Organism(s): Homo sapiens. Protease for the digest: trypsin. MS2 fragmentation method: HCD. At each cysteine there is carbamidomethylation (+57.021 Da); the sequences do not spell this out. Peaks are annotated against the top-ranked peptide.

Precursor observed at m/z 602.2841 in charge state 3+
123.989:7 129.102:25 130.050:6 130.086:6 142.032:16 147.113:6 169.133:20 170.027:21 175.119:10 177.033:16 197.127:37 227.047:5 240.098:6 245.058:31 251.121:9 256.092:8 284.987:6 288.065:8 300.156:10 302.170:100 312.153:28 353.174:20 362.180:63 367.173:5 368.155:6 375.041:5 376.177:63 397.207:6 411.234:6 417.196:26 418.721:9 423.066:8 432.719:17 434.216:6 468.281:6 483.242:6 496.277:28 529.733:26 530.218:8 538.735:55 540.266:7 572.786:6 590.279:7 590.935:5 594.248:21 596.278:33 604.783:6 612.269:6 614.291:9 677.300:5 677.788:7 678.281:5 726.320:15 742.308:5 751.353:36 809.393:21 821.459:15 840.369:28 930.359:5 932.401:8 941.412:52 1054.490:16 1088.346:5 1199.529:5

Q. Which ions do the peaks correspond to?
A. 175.119: y1 | 434.216: y3 | 726.320: y5 | 840.369: y6 | 941.412: y7 | 1054.490: y8 | 596.278: y9²⁺ | 614.291: b5 | 751.353: b6 | 376.177: b6²⁺ | 432.719: b7²⁺ | 483.242: b8²⁺ | 540.266: b9²⁺ | 604.783: b10²⁺ | 417.196: y3-NH3 | 367.173: b6-H2O²⁺ | 677.300: b11-H2O²⁺

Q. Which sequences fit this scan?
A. EERQAHLTNQ[+0.9840]YMQR (very high)

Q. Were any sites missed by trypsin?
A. 1 skipped, after R3.